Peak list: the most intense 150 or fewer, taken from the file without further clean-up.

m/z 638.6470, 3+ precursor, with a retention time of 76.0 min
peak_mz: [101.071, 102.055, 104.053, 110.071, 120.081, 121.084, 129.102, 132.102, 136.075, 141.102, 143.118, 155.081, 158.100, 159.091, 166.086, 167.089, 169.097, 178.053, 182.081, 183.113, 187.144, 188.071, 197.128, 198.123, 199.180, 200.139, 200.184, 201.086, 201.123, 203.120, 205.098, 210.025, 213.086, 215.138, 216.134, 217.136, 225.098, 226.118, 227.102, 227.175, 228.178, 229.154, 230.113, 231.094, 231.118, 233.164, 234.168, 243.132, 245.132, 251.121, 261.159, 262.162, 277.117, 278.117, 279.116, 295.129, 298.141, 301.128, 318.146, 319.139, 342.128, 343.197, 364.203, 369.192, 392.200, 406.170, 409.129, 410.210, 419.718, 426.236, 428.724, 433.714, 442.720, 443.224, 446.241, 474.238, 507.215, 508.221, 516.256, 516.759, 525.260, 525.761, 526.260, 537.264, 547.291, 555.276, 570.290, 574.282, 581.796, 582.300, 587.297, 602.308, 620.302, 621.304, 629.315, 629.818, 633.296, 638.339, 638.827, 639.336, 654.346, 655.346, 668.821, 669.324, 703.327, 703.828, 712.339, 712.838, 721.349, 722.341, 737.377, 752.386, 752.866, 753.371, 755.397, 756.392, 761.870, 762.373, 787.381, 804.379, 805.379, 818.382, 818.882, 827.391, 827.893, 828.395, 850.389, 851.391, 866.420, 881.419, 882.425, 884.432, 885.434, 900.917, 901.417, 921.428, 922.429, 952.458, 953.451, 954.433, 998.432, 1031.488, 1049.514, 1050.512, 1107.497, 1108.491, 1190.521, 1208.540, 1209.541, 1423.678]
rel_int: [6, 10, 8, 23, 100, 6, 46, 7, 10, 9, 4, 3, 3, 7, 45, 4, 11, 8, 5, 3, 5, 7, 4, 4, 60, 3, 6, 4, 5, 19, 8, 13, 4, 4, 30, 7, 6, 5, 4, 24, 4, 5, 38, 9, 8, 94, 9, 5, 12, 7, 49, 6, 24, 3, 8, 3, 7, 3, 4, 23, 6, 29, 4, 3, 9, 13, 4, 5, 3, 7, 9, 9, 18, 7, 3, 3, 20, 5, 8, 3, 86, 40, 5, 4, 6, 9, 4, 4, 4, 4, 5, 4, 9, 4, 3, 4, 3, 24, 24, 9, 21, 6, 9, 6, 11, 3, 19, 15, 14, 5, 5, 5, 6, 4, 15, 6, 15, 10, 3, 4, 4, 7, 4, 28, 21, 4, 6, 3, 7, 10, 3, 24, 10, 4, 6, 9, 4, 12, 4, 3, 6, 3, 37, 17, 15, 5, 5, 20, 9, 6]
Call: LFMVSKTGEAETITSHY (confidence 99%)
Share of listed intensity explained: 38%
Bond coverage: 15 of 16
Protein: ER lumen protein-retaining receptor 1 (KDELR1, P24390)
Residues: 135-151
Species: Homo sapiens
Neutral mass: 1912.919 Da
Cleavage: one end was not made by the enzyme
Fragment ions: imm E = 102.055 | imm M = 104.053 | imm H = 110.071 | imm F = 120.081 | imm F M+1 = 121.084 | imm Y = 136.075 | y1+ = 182.081 | a2+ = 233.164 | a2+ M+1 = 234.168 | b2+ = 261.159 | b2+ M+1 = 262.162 | y2-H2O+ = 301.128 | int(MVS) = 318.146 | y2+ = 319.139 | a3+ = 364.203 | b3+ = 392.200 | y3+ = 406.170 | int(MVSK) = 446.241 | y4+ = 507.215 | y4+ M+1 = 508.221 | y5+ = 620.302 | y5+ M+1 = 621.304 | y12++ = 668.821 | y12++ M+1 = 669.324 | y13++ = 712.339 | y13++ M+1 = 712.838 | y6+ = 721.349 | y14-H2O++ = 752.866 | y14-H2O++ M+1 = 753.371 | y14++ = 761.870 | y14++ M+1 = 762.373 | y15-H2O++ = 818.382 | y15-H2O++ M+1 = 818.882 | y15++ = 827.391 | y15++ M+1 = 827.893 | y15++ M+2 = 828.395 | y7+ = 850.389 | y7+ M+1 = 851.391 | y16++ = 900.917 | y16++ M+1 = 901.417 | y8+ = 921.428 | y8+ M+1 = 922.429 | y10+ = 1107.497 | y10+ M+1 = 1108.491 | y11-H2O+ = 1190.521 | y11+ = 1208.540 | y11+ M+1 = 1209.541 | y13+ = 1423.678

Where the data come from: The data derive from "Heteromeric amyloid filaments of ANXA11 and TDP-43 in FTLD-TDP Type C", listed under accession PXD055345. The material is from Homo sapiens. Experimental condition: material: prefrontal cortex, sarkosyl-insoluble filament extract; clinical group: FTLD-TDP type C; extract: sarkosyl-insoluble, chymotrypsin digest; fraction: 1. For digestion, chymotrypsin was used. Setup: Q Exactive Plus, HCD.